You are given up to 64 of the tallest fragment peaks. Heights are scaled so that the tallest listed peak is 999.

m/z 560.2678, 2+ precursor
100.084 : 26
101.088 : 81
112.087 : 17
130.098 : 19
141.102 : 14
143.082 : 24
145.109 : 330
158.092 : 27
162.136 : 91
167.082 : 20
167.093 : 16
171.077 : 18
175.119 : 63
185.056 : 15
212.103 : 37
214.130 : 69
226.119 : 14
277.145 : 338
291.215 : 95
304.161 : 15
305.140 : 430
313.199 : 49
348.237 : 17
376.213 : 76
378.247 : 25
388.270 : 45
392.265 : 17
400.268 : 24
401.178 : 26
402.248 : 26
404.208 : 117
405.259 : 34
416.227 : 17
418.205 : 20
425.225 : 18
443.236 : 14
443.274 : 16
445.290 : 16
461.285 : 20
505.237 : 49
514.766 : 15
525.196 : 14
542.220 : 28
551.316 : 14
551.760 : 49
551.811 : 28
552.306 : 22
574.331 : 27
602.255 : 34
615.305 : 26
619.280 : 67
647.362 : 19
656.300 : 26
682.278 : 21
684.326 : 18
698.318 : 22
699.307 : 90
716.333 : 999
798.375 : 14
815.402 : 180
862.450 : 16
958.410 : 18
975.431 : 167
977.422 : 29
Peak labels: 175.119 y1; 304.161 y2; 418.205 y3; 505.237 y4; 619.280 y5; 716.333 y6; 815.402 y7; 305.140 b1; 404.208 b2; 615.305 b4; 158.092 y1-NH3; 401.178 y3-NH3; 602.255 y5-NH3; 698.318 y6-H2O; 699.307 y6-NH3; 684.326 b5-H2O; 798.375 b6-H2O; 277.145 a1; 376.213 a2; 551.760 parent-NH3++; 212.103 PN internal; 542.220 PNSNE internal; 112.087 imm R-NH3; 145.109 intact tag
Proposed peptide: (+144.10)-C(+57.02)VPNSNER
Assignment confidence: near certain
Modified residues: an iTRAQ 4-plex tag on the N-terminus and carbamidomethylation on C1
Theoretical neutral mass: 1118.5260 Da
Mass error: -4.5 ppm
Intensity explained: 71%
Bond coverage: 7 of 7
Precursor neutral mass: 1118.521 Da
Stretches of unproven order: none

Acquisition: The sample was taken from Homo sapiens. Conditions of this sample: material: brain vessel tissue; groups in itraq mix: control and three intracranial aneurysm subgroups (pooled). Proteins were cut into peptides with trypsin. Spectra were acquired by HCD fragmentation; the instrument was LTQ Orbitrap.